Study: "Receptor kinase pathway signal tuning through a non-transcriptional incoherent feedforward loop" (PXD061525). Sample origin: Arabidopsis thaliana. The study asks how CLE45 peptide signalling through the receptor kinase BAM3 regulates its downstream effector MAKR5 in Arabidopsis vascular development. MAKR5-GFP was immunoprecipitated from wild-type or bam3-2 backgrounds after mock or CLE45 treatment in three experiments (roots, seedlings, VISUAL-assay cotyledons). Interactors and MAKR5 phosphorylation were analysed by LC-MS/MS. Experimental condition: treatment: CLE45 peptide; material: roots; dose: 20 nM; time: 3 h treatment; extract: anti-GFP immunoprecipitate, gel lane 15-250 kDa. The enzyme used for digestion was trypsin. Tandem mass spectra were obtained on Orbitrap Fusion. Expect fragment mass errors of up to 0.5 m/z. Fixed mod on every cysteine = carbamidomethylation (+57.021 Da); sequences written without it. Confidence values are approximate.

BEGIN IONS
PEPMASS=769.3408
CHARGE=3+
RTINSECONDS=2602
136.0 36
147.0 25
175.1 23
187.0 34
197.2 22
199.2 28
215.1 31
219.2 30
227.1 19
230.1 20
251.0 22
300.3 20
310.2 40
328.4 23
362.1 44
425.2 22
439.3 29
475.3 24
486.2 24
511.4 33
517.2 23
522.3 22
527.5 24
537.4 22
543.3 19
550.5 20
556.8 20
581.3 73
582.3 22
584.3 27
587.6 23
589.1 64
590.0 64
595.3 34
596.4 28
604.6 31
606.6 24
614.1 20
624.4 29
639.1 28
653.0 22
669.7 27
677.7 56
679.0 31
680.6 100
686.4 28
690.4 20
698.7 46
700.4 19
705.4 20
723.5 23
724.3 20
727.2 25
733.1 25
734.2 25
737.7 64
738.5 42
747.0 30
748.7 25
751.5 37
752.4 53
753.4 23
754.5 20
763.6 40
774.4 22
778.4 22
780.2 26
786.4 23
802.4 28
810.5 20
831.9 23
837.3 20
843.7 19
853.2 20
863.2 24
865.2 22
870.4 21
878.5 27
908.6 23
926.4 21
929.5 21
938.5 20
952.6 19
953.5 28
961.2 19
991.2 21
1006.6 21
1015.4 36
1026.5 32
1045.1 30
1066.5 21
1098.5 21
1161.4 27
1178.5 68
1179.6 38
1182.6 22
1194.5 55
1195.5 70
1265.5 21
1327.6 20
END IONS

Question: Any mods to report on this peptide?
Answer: The answer is no.

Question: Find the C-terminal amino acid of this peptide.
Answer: Lysine, symbol K.

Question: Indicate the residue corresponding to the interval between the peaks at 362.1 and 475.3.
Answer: Measured gap 113.2 versus residue mass 113.1: a match to leucine or isoleucine (L/I).

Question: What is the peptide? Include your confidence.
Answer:
- FVDISSNDYSPEDNQGLDYK, 99%

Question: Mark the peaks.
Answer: 136.0 = immonium Y | 147.0 = y1 | 219.2 = a2 | 310.2 = y2 | 362.1 = b3 | 425.2 = y3 | 475.3 = b4 | 595.3 = y5 | 677.7 = b12++ | 723.5 = y6 | 763.6 = parent-H2O+++ | 837.3 = y7 | 878.5 = b8 | 1178.5 = y10 | 1179.6 = y10 isotope | 1265.5 = y11

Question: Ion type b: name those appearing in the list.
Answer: b3, b4, b8 and b12.